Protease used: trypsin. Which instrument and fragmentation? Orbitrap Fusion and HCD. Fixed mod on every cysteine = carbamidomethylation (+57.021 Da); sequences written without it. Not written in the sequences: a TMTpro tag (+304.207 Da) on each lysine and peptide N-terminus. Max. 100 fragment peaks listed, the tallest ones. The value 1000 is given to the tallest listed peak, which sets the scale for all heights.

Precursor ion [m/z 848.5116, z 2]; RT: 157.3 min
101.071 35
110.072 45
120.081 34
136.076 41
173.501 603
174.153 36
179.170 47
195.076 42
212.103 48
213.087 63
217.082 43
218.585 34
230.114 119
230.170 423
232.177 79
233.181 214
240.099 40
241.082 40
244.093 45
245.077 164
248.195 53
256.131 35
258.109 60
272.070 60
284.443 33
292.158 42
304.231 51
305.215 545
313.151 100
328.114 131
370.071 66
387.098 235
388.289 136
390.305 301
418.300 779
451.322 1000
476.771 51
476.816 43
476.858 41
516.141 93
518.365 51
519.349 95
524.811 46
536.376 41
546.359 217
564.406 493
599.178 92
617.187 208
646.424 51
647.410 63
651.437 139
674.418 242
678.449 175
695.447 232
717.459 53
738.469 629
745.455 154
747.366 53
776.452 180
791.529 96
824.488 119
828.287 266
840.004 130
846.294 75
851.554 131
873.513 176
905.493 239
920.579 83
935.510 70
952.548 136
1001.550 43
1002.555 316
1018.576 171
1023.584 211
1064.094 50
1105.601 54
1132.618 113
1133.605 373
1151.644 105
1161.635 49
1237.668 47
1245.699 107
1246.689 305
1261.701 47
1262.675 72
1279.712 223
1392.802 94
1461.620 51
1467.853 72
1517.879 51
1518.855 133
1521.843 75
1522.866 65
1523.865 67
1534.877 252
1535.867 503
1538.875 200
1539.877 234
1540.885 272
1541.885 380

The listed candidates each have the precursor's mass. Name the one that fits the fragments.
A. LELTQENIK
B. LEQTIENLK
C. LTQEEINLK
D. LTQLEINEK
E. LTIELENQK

C
Counting the matched b and y ions gives 7 for A, 9 for B, 13 for C, 5 for D and 4 for E.

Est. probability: 99%
What each peak is: 451.322 is y1 | 418.300 is b1 | 305.215 is whole tag | 564.406 is y2 | 390.305 is a1 | 905.493 is b5 | 776.452 is b4 | 678.449 is y3 | 1018.576 is b6 | 840.004 is prec-NH3++ | 1132.618 is b7 | 1245.699 is b8 | 791.529 is y4 | 519.349 is b2 | 920.579 is y5 | 647.410 is b3 | 1261.701 is y8-NH3 | 1001.550 is b6-NH3 | 101.071 is imm. Q